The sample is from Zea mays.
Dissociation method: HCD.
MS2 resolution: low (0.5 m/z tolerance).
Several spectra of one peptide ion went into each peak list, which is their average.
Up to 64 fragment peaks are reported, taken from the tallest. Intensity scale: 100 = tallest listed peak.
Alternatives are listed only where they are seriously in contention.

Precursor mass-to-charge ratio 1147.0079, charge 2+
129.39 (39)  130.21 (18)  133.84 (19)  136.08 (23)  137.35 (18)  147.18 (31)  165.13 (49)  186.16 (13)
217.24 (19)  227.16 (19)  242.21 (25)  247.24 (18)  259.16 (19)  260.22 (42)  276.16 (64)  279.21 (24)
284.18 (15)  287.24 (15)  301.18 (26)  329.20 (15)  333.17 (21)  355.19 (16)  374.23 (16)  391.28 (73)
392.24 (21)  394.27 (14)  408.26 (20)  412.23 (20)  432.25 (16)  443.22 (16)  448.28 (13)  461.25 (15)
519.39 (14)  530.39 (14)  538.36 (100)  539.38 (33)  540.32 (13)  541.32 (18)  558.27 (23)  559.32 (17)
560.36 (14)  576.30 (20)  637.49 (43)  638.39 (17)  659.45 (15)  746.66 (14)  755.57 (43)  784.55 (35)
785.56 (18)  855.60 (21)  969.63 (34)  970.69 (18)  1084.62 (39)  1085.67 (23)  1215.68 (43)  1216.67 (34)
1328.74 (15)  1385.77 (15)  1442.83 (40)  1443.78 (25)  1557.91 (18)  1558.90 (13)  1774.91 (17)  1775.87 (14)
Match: FQDQGC(+57.02)DGGLMDNAFVFMIK, 0.99
Modifications: carbamidomethylation on C6
Formula: C100H149N25O31S3
Calculated monoisotopic mass: 2292.0013 Da
Backbone bonds with an ion: 16 of 19
Order taken from the database: F1-Q2, D3-Q4, F17-M18
Peak annotations:
129.39 (39) [?]  130.21 (18) [?]  133.84 (19) [?]  136.08 (23) [?]  137.35 (18) [?]  147.18 (31) [y1]  165.13 (49) [?]  186.16 (13) [?]
217.24 (19) [?]  227.16 (19) [?]  242.21 (25) [y2-H2O]  247.24 (18) [?]  259.16 (19) [b2-NH3]  260.22 (42) [y2]  276.16 (64) [b2]  279.21 (24) [?]
284.18 (15) [?]  287.24 (15) [?]  301.18 (26) [?]  329.20 (15) [?]  333.17 (21) [?]  355.19 (16) [?]  374.23 (16) [b3-NH3]  391.28 (73) [y3 or b3]
392.24 (21) [?]  394.27 (14) [?]  408.26 (20) [?]  412.23 (20) [?]  432.25 (16) [?]  443.22 (16) [?]  448.28 (13) [?]  461.25 (15) [?]
519.39 (14) [b4]  530.39 (14) [?]  538.36 (100) [y4]  539.38 (33) [y4 13C]  540.32 (13) [?]  541.32 (18) [?]  558.27 (23) [b5-H2O]  559.32 (17) [?]
560.36 (14) [?]  576.30 (20) [b5]  637.49 (43) [y5]  638.39 (17) [y5 13C]  659.45 (15) [?]  746.66 (14) [?]  755.57 (43) [?]  784.55 (35) [y6]
785.56 (18) [y6 13C]  855.60 (21) [y7]  969.63 (34) [y8]  970.69 (18) [y8 13C]  1084.62 (39) [y9]  1085.67 (23) [y9 13C]  1215.68 (43) [y10]  1216.67 (34) [y10 13C]
1328.74 (15) [y11]  1385.77 (15) [y12]  1442.83 (40) [y13]  1443.78 (25) [y13 13C]  1557.91 (18) [y14]  1558.90 (13) [y14 13C]  1774.91 (17) [y16]  1775.87 (14) [y16 13C]